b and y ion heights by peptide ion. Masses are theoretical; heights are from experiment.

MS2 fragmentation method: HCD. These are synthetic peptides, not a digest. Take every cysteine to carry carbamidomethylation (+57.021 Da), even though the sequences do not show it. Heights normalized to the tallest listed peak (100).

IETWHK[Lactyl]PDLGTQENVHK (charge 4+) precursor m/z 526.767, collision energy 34
147.113; 100% <y_1> / 626.326; 63% <y_5> / 243.134; 61% <b_2> / 284.172; 47% <y_2> / 912.453; 45% <y_8> /
754.384; 40% <y_6> / 625.314; 37% <b_10^2+> / 497.283; 31% <y_4> / 855.432; 30% <y_7> / 456.730; 21% <y_8^2+> /
1237.617; 17% <y_11> / 428.220; 16% <y_7^2+> / 398.205; 14% <b_9^3+> / 621.311; 13% <y_15^3+> / 344.182; 10% <b_3>

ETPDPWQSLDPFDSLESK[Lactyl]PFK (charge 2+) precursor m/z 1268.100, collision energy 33
1366.689; 100% <y_11> / 391.234; 65% <y_3> / 678.382; 34% <y_5> / 1481.716; 31% <y_12> / 1681.832; 31% <y_14> /
591.350; 17% <y_4> / 147.113; 14% <y_1> / 1594.800; 13% <y_13> / 1007.541; 12% <y_8> / 920.509; 11% <y_7> /
1047.015; 10% <y_17^2+> / 807.425; 9% <y_6> / 1122.568; 8% <y_9> / 231.098; 6% <b_2>

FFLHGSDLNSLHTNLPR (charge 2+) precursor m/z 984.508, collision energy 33
1423.729; 100% <y_13> / 780.898; 55% <y_14^2+> / 295.144; 32% <b_2> / 737.405; 31% <y_6> / 1164.648; 29% <y_10> /
175.119; 28% <y_1> / 1366.707; 27% <y_12> / 272.172; 25% <y_2> / 1560.788; 25% <y_14> / 1051.564; 21% <y_9> /
600.346; 19% <y_5> / 804.367; 15% <b_7> / 837.440; 14% <y_15^2+> / 1279.675; 14% <y_11> / 937.521; 13% <y_8> /
545.287; 12% <b_4> / 385.256; 11% <y_3> / 850.489; 11% <y_7> / 712.368; 10% <y_13^2+> / 1673.872; 9% <y_15> /
499.299; 8% <y_4> / 689.341; 7% <b_6>

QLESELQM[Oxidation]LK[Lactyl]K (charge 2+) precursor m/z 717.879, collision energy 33
147.113; 100% <y_1> / 347.229; 52% <y_2> / 489.270; 41% <y_7^2+> / 460.313; 31% <y_3> / 242.150; 24% <b_2> /
458.225; 22% <b_4> / 975.445; 15% <b_8> / 587.267; 15% <b_5> / 1088.529; 12% <b_9> / 1288.645; 7% <b_10> /
371.193; 6% <b_3>

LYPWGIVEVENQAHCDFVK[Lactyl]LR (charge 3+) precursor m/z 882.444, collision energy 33
175.119; 100% <y_1> / 734.456; 81% <y_5> / 849.483; 55% <y_6> / 488.319; 51% <y_3> / 288.203; 25% <y_2> /
587.388; 21% <y_4>

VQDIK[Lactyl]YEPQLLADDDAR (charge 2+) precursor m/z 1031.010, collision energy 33
1113.553; 100% <y_10> / 1405.659; 97% <y_12> / 343.161; 58% <b_3> / 175.119; 45% <y_1> / 228.134; 44% <b_2> /
246.156; 33% <y_2> / 1605.776; 22% <y_13> / 1242.596; 21% <y_11> / 361.183; 20% <y_3> / 775.358; 19% <y_7>

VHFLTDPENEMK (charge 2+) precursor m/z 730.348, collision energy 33
237.135; 100% <b_2> / 747.334; 57% <y_6> / 384.203; 48% <b_3> / 147.113; 35% <y_1> / 521.239; 10% <y_4> /
963.409; 9% <y_8> / 1223.561; 8% <y_10> / 278.153; 8% <y_2> / 1076.493; 7% <y_9> / 713.362; 7% <b_6> /
862.361; 3% <y_7> / 497.287; 3% <b_4> / 407.196; 3% <y_3> / 650.281; 3% <y_5> / 1182.543; 2% <b_10> /
939.457; 2% <b_8>

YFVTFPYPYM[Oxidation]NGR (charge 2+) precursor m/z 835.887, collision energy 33
1013.451; 100% <y_8> / 311.139; 88% <b_2> / 753.335; 34% <y_6> / 1261.567; 18% <y_10> / 511.255; 14% <b_4> /
175.119; 12% <y_1> / 1160.519; 12% <y_9> / 410.207; 12% <b_3> / 754.356; 11% <y_12^2+> / 507.229; 9% <y_8^2+> /
916.398; 9% <y_7> / 377.171; 8% <y_6^2+> / 1360.635; 6% <y_11> / 656.282; 6% <y_5> / 346.183; 5% <y_3>

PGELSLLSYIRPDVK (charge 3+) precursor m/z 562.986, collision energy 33
246.181; 100% <y_2> / 284.124; 100% <b_3> / 977.541; 100% <y_8> / 147.113; 59% <y_1> / 1090.625; 56% <y_9> /
155.081; 56% <b_2> / 890.509; 42% <y_7> / 397.208; 30% <b_4> / 1290.742; 28% <y_11> / 727.446; 23% <y_6> /
795.448; 19% <y_14^2+> / 484.240; 19% <b_5> / 1203.710; 17% <y_10> / 645.874; 16% <y_11^2+> / 597.324; 16% <b_6> /
614.362; 15% <y_5> / 545.816; 12% <y_9^2+>